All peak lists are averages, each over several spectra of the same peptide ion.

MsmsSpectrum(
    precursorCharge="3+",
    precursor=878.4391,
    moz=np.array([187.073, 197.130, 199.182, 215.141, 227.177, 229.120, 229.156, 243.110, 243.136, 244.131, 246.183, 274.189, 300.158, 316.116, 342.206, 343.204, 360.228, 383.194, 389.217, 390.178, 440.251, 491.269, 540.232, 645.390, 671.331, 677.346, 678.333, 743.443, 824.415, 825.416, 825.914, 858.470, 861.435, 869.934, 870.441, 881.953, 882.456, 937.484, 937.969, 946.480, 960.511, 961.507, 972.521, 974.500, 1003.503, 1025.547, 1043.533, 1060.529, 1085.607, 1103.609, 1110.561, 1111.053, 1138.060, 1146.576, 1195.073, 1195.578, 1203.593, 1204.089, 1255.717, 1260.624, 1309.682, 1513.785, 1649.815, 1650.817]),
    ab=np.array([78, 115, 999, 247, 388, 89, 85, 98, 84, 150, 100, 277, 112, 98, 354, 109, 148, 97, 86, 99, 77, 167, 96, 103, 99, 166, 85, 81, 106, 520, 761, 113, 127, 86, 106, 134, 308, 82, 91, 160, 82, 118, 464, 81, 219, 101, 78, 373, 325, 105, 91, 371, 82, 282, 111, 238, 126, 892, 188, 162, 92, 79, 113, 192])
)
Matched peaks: 199.182 a2, 1204.089 y20(2+), 825.914 y13(2+) isotope, 825.416 y13(2+), 227.177 b2, 1060.529 y17(2+), 1111.053 y18(2+), 342.206 b3, 1146.576 y19(2+), 1195.578 y20-NH3(2+), 1003.503 y16(2+), 1650.817 y13 isotope, 491.269 y4, 677.346 y5, 1260.624 y21(2+), 360.228 y3, 881.953 y14(2+), 1649.815 y13, 300.158 LDA internal, 1195.073 y20-H2O(2+), 343.204 y3-NH3, 824.415 y6, 246.183 y2, 1309.682 y10, 229.120 LD internal, 229.156 y2-NH3, 937.484 y7, 1138.060 y19-NH3(2+), 187.073 DA internal
Call: ILDATNN(+0.98)QLPQDRESLFWMNVK
Confidence: 0.75
Other candidates: ILDATNNQLPQ(+0.98)DRESLFWMNVK, 0.15; ILDATN(+0.98)NQLPQDRESLFWMNVK, 0.05
The fragments leave the site open.

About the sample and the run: The sample comes from Escherichia coli. Fragmentation method: HCD.